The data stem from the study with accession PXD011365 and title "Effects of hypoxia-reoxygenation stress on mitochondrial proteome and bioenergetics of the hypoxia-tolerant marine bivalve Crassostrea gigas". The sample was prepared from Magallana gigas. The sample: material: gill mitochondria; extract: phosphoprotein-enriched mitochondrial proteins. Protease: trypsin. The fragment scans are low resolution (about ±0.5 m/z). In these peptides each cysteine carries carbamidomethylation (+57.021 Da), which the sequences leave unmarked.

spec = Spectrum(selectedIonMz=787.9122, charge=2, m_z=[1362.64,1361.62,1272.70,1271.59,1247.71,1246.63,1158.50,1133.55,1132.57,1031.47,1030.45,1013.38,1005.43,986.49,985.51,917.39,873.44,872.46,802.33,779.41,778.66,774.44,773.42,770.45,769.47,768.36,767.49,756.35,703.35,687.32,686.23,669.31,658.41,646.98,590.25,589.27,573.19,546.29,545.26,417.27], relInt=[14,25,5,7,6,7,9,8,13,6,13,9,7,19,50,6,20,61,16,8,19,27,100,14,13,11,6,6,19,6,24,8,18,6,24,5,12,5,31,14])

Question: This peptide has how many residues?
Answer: Residue count: 13.

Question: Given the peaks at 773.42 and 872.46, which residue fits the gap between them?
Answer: A gap of 99.04 fits valine (V), residue mass 99.07.

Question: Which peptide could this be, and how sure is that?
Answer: NVDNFLVDLQIER
Certainty: near certain
Next best: n/a

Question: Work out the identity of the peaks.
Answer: 417.27: y3; 545.26: y4; 658.41: y5; 773.42: y6; 872.46: y7; 985.51: y8; 1132.57: y9; 1246.63: y10; 1361.62: y11; 590.25: b5; 703.35: b6; 802.33: b7; 917.39: b8; 1030.45: b9; 1158.50: b10; 1271.59: b11; 756.35: y6-NH3; 573.19: b5-NH3; 686.23: b6-NH3; 1013.38: b9-NH3; 778.66: parent-H2O++; 546.29: y4 iso1; 687.32: b6-NH3 iso1; 774.44: y6 iso1; 873.44: y7 iso1; 986.49: y8 iso1; 1031.47: b9 iso1; 1133.55: y9 iso1; 1247.71: y10 iso1; 1272.70: b11 iso1; 1362.64: y11 iso1

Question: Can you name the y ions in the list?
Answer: y3, y4, y5, y6, y7, y8, y9, y10 and y11.

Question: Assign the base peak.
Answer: Peak at m/z 773.42, assigned y6: the last 6 residues (DLQIER), charge 1+.

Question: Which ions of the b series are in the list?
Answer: b5, b6, b7, b8, b9, b10 and b11.